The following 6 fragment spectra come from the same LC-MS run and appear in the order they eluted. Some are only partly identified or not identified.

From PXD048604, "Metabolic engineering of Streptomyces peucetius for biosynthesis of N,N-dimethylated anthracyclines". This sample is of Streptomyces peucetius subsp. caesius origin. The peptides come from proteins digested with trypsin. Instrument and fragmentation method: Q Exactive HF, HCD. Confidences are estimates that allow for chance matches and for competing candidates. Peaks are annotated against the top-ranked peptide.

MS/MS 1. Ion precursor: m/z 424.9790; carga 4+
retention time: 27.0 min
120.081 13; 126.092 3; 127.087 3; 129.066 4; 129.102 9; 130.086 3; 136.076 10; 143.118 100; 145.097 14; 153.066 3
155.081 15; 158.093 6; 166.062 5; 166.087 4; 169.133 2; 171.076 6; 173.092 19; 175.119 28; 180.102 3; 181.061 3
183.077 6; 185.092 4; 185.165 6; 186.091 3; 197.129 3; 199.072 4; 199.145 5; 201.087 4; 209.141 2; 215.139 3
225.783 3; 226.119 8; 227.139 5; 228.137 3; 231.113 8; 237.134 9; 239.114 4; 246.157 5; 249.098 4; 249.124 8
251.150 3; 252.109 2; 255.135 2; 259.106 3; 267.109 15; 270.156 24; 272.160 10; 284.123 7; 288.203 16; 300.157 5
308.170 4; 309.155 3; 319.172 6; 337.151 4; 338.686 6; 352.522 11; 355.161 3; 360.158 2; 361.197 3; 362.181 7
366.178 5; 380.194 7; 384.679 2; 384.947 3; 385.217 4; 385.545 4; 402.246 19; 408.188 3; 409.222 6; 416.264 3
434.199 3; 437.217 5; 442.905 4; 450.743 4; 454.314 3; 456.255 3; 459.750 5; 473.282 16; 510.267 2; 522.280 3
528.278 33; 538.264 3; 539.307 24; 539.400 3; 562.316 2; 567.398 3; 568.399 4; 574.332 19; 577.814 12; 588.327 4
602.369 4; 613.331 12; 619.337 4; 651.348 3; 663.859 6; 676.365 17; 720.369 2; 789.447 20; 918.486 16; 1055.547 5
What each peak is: 175.119 = y1 +R | 288.203 = y2 +L | 402.246 = y3 +N | 539.307 = y4 +H | 270.156 = y4²⁺ | 676.365 = y5 +H | 338.686 = y5²⁺ | 789.447 = y6 +L | 918.486 = y7 +E | 459.750 = y7²⁺ | 1055.547 = y8 +H | 528.278 = y8²⁺ | 352.522 = y8³⁺ | 577.814 = y9²⁺ +V | 385.545 = y9³⁺ | 613.331 = y10²⁺ +A | 409.222 = y10³⁺ | 663.859 = y11²⁺ +T | 442.905 = y11³⁺ | 300.157 = b2 +(cam)-LE | 158.093 = y1-NH3 | 385.217 = y3-NH3 | 522.280 = y4-NH3 | 450.743 = y7-H2O²⁺ | 143.118 = a1 | 272.160 = a2 | 145.097 = internal AT-CO | 155.081 = internal AT-H2O | 173.092 = internal AT | 183.077 = internal EA-H2O | 201.087 = internal EA | 209.141 = internal VH-CO | 237.134 = internal VH | 239.114 = internal HE-CO | 249.098 = internal HE-H2O | 251.150 = internal LH | 252.109 = internal HN | 267.109 = internal HE | 308.170 = internal AVH | 362.181 = internal HEL-H2O | 366.178 = internal VHE | 380.194 = internal HEL | 437.217 = internal AVHE
Ranked matches:
#1 (cam)-LEATAVHELHHNLR [65%]
#2 LE(cam)ATAVHELHHNLR [5%]
#3 other [30%]

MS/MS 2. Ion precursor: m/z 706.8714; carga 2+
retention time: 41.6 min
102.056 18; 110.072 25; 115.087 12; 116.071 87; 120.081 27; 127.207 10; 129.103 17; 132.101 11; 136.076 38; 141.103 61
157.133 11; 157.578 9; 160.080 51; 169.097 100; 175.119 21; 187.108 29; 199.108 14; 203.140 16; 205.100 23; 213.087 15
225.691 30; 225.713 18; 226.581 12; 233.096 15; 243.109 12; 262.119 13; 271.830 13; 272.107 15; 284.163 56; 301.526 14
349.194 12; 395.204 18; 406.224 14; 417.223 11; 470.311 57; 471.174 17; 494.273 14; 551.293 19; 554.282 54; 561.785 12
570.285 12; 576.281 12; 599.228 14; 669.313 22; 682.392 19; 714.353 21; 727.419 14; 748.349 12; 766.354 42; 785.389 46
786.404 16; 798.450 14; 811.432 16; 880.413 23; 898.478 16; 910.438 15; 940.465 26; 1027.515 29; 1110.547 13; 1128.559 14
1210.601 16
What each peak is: 116.071 = y1 +P | 187.108 = y2 +A | 284.163 = y3 +P | 395.204 = b4 | 494.273 = b5 +V | 551.293 = b6 +G | 714.353 = b7 +Y | 785.389 = b8 +A | 898.478 = b9 +L | 1027.515 = b10 +E | 1128.559 = b11 +T | 169.097 = y2-H2O | 1110.547 = b11-H2O | 102.056 = imm. E | 110.072 = imm. H | 136.076 = imm. Y
Ranked matches:
#1 TVHGVGYALETPAP with an M+1 precursor [99%]
Cleavages seen: 10 of 13; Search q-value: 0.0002; Stretches of unproven order: T1-G4

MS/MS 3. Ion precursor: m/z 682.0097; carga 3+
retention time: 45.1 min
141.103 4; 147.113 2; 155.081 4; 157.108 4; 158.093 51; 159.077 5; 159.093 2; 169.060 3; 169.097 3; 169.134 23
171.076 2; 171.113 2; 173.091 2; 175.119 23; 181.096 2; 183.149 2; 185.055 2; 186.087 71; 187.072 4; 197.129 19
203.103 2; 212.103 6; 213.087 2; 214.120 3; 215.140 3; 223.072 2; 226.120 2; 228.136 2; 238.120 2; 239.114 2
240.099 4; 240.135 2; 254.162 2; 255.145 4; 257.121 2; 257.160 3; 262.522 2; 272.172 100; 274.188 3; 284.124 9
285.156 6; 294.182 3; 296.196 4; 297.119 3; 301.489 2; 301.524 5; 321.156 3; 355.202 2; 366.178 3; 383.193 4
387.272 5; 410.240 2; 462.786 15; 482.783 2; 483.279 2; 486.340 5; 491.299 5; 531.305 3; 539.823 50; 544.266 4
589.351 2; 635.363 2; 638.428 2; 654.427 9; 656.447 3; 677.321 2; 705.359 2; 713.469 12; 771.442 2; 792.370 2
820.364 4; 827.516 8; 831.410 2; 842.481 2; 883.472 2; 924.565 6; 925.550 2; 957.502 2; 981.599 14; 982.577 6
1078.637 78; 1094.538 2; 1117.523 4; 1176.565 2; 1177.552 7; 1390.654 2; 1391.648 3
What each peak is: 175.119 = y1 +R | 272.172 = y2 +P | 771.442 = y7 | 842.481 = y8 +A | 957.502 = y9 +D | 831.410 = y16²⁺ | 187.072 = b2 +DA | 284.124 = b3 +P | 383.193 = b4 +V | 544.266 = b11²⁺ | 157.108 = y1-H2O | 158.093 = y1-NH3 | 254.162 = y2-H2O | 255.145 = y2-NH3 | 169.060 = b2-H2O | 159.077 = a2 | 296.196 = internal PVV | 410.240 = internal PVVN
Ranked matches:
#1 DAPVVNPDAAHDALTAVDPR [85%]
#2 other [15%]
Mass error: +2.5 ppm; Cleavages seen: 8 of 19; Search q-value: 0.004; Stretches of unproven order: D1-A2, V5-H11, L14-D18

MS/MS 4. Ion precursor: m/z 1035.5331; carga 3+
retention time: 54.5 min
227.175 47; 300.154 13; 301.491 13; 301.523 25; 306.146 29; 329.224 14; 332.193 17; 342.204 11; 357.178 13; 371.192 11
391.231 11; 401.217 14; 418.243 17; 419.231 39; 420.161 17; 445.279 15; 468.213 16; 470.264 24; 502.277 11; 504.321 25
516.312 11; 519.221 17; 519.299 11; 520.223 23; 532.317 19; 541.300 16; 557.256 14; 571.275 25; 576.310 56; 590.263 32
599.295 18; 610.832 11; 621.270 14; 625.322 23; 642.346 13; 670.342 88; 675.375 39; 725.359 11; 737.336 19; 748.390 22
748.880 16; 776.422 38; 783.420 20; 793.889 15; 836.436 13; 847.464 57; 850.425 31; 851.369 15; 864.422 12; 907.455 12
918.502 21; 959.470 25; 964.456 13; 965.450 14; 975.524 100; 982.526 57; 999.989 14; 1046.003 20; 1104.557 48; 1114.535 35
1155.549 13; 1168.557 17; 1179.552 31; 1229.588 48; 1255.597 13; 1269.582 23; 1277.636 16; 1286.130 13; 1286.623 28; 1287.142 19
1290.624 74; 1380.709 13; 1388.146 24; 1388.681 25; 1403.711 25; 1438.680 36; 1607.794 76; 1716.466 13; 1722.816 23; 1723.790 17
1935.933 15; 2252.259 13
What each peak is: 418.243 = y4 | 519.299 = y5 +T | 576.310 = y6 +G | 675.375 = y7 +V | 776.422 = y8 +T | 847.464 = y9 +A | 918.502 = y10 +A | 975.524 = y11 +G | 1104.557 = y12 +E | 1290.624 = y14 +GE | 1403.711 = y15 +L | 1607.794 = y17 +GF | 1722.816 = y18 +D | 1046.003 = y21²⁺ +RPD | 1114.535 = y22²⁺ +H | 1229.588 = y24²⁺ +TE | 1286.130 = y25²⁺ +L | 1388.146 = y27²⁺ +GF | 1438.680 = y28²⁺ +T | 959.470 = y28³⁺ | 227.175 = b2 +LI | 532.317 = b5 +TGF | 1380.709 = b12 | 748.390 = b13²⁺ +D | 850.425 = b15²⁺ +GF | 999.989 = b18²⁺ +LGE | 401.217 = y4-NH3 | 1277.636 = y25-NH3²⁺ | 1155.549 = b22-NH3²⁺ | 1255.597 = b24-NH3²⁺ | 504.321 = a5 | 300.154 = internal LGE | 306.146 = internal TGF | 419.231 = internal ITGF | 1286.623 = y25²⁺+i
Ranked matches:
#1 LITGFLTEHRPDDGFLGEEGAATVGTSGVR with an M+2 precursor [90%]
Cleavages seen: 19 of 29; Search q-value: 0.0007; Stretches of unproven order: G4-F5, T7-E8, R10-D12, G14-F15, G17-E18, S27-R30

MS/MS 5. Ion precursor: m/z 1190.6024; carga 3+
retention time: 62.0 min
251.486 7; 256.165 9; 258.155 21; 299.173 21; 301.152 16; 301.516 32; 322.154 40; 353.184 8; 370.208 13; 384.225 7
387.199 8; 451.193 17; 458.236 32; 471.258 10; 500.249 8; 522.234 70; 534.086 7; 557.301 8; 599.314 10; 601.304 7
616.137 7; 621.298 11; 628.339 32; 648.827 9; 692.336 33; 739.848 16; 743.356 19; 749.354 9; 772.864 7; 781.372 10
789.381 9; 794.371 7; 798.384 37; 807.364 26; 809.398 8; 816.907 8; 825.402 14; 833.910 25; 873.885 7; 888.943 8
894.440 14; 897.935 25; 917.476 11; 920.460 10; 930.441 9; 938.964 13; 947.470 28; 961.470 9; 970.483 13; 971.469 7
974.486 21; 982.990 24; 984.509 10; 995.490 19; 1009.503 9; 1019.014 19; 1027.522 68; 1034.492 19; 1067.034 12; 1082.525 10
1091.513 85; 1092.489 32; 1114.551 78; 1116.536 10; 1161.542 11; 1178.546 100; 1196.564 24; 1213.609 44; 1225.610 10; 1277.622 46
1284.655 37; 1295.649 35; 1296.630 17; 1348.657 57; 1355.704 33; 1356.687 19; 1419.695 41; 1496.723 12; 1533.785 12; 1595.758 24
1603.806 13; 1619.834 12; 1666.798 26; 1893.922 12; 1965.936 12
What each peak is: 322.154 = y2 +M(ox)R | 451.193 = y3 +E | 522.234 = y4 +A | 621.298 = y5 +V | 692.336 = y6 +A | 807.364 = y7 +D | 920.460 = y8 +L | 1034.492 = y9 +N | 1091.513 = y10 +G | 1178.546 = y11 +S | 1277.622 = y12 +V | 1348.657 = y13 +A | 1419.695 = y14 +A | 1603.806 = y16 +AL | 471.258 = b5 | 599.314 = b6 +Q | 894.440 = b9 +SHA | 995.490 = b10 +T | 1082.525 = b11 +S | 1196.564 = b12 +N | 1295.649 = b13 +V | 1496.723 = b15 +SN | 1595.758 = b16 +V | 798.384 = b16²⁺ | 1666.798 = b17 +A | 833.910 = b17²⁺ | 897.935 = b18²⁺ +Q | 1893.922 = b19 +V | 947.470 = b19²⁺ | 982.990 = b20²⁺ +A | 258.155 = y2-CH4SO | 387.199 = y3-CH4SO | 458.236 = y4-CH4SO | 557.301 = y5-CH4SO | 628.339 = y6-CH4SO | 1114.551 = y11-CH4SO | 1161.542 = y11-NH3 | 1213.609 = y12-CH4SO | 1284.655 = y13-CH4SO | 1027.522 = y21-H2O²⁺ | 739.848 = b15-H2O²⁺ | 789.381 = b16-H2O²⁺ | 825.402 = b17-NH3²⁺ | 888.943 = b18-H2O²⁺ | 938.964 = b19-NH3²⁺ | 974.486 = b20-NH3²⁺ | 1009.503 = b21-H2O²⁺ | 256.165 = internal AAL | 299.173 = internal VAQ | 301.152 = internal SNV | 370.208 = internal AQVA
Ranked matches:
#1 AATNLQSHATSNVSNVAQVAALAAVSGNLDAVAEM(ox)R with an M+2 precursor [99%]
Cleavages seen: 26 of 35; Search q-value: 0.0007; Stretches of unproven order: A1-L5, S7-A9, S14-N15, A21-L22, M35-R36

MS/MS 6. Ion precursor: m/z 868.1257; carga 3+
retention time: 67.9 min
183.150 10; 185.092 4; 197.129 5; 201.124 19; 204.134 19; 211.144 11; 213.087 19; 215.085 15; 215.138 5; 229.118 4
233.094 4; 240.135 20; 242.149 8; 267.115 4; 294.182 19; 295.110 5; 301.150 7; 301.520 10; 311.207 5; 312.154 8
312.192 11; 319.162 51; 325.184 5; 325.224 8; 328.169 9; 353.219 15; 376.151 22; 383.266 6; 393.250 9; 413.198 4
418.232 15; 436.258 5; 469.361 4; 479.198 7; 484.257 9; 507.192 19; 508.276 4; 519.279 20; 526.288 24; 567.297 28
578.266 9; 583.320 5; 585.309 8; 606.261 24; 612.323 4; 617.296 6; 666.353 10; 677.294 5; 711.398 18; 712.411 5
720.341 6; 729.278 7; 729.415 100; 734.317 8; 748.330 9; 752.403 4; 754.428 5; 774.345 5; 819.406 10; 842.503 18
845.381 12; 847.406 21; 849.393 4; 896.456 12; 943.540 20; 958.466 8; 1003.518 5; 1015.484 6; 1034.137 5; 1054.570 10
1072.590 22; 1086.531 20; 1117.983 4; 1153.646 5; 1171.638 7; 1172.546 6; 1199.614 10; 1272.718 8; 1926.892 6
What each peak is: 204.134 = y2 +GK | 319.162 = y3 +N(deam) | 418.232 = y4 +V | 519.279 = y5 +T | 729.415 = y7 +PL | 842.503 = y8 +L | 943.540 = y9 +T | 1072.590 = y10 +E | 1171.638 = y11 +V | 1272.718 = y12 +T | 242.149 = b3 +AGL | 617.296 = b6 +PDY | 748.330 = b7 +M | 847.406 = b8 +V | 1015.484 = b10 +PA | 1086.531 = b11 +A | 1199.614 = b12 +L | 301.150 = y3-H2O | 711.398 = y7-H2O | 1054.570 = y10-H2O | 1153.646 = y11-H2O | 720.341 = a7 | 819.406 = a8 | 183.150 = internal LP-CO | 185.092 = internal PD-CO | 197.129 = internal VP | 201.124 = internal TV | 211.144 = internal LP | 213.087 = internal PD | 215.085 = internal MT-H2O | 215.138 = internal TL | 229.118 = internal VE | 233.094 = internal MT | 240.135 = internal PAA | 267.115 = internal YM-CO | 294.182 = internal TLP-H2O | 295.110 = internal YM | 312.192 = internal TLP | 328.169 = internal MVP | 353.219 = internal PAAL | 376.151 = internal PDY | 484.257 = internal PAALM | 507.192 = internal PDYM | 526.288 = internal PLTVN(deam) | 585.309 = internal PAALMT | 606.261 = internal PDYMV
Ranked matches:
#1 AGLPDYMVPAALMTVETLPLTVN(deam)GK [99%]
Mass error: +4.6 ppm; Cleavages seen: 17 of 24; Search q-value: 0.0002; Stretches of unproven order: A1-L3, P4-Y6, P9-A10, P19-L20, G24-K25